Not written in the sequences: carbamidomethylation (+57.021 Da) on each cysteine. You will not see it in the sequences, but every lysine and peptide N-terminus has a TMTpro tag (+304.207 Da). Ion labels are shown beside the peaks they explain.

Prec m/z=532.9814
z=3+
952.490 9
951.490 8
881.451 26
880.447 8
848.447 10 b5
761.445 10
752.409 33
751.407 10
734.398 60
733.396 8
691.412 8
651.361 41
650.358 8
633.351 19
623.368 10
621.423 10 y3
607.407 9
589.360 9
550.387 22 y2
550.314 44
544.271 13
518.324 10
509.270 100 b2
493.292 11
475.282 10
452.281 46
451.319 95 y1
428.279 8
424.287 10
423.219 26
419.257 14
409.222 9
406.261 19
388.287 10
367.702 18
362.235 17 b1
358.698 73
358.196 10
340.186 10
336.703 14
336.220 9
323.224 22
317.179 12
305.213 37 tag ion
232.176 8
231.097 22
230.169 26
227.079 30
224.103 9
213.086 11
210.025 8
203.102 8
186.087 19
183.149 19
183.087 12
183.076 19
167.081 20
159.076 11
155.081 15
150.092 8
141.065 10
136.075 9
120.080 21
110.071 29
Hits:
#1 GM[+15.9949]PLEQAVK (99%)
Molecular formula: C58[13C]14H123N13[15N]4O20S
Calculated monoisotopic mass: 1595.9202 Da
Precursor error: +1.4 ppm
Bonds covered: 6 of 8
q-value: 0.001
Measured neutral mass: 1595.922 Da
Order taken from the database: P3-E5

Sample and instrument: Protease for the digest: trypsin. The data come from Orbitrap Exploris 480. Fragments with a clear isotope pattern were recalculated as singly charged ions.